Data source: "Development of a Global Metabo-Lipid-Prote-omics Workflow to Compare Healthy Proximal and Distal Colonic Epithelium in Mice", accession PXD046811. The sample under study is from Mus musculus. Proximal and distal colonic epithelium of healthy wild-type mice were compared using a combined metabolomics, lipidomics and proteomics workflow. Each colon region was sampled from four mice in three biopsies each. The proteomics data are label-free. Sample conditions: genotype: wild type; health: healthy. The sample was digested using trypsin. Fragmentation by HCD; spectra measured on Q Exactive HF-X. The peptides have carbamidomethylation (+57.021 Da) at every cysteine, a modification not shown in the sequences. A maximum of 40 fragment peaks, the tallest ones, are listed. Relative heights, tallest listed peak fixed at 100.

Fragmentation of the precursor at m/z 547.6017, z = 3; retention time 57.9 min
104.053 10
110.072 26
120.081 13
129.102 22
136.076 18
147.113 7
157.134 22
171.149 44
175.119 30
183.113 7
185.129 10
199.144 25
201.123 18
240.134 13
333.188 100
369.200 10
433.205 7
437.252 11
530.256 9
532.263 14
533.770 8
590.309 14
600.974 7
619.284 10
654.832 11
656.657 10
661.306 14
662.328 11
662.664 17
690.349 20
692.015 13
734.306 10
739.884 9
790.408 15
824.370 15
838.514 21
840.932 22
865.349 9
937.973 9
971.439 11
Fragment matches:
175.119	y1
369.200	y3
532.263	y4
661.306	y5
824.370	y6
971.439	y7
199.144	b2
171.149	a2
110.072	Imm-H
120.081	Imm-F
136.076	Imm-Y
Proposed peptide: VVVNGNSFYEYGHR
Match confidence: very high
Error: +5.5 ppm | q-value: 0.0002 | Neutral mass: 1639.783 Da